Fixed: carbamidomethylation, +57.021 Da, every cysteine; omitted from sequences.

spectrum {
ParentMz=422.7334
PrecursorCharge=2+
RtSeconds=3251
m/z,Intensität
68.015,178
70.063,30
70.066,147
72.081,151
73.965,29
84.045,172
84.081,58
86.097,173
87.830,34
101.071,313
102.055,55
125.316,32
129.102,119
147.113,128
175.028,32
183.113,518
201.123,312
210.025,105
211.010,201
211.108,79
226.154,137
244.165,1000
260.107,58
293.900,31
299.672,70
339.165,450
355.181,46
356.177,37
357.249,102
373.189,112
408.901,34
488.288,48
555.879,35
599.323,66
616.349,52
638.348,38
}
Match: EVQMIPK [toss-up] or EVQMLPK [toss-up]
I/L variants: identical fragment masses.
Observed mass: 843.452 Da
Explained peaks (first sequence): {"70.07": "imm(P)", "72.08": "imm(V)", "84.05": "imm(E-H2O)", "84.08": "imm(K-NH3)", "86.10": "imm(L/I)", "101.07": "imm(Q)", "102.06": "a1", "129.10": "y1-H2O", "147.11": "y1", "201.12": "a2", "211.11": "b2-H2O", "226.15": "y2-H2O", "244.17": "y2", "260.11": "int QM", "339.17": "b3-H2O", "357.25": "y3", "373.19": "int QMI", "488.29": "y4", "599.32": "y5-NH3", "616.35": "y5"}

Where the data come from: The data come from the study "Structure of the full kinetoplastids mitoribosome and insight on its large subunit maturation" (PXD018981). Species in the dataset: Leishmania tarentolae and Trypanosoma cruzi cruzi. Enzymatic digestion was performed using trypsin. MS instrument: Q Exactive.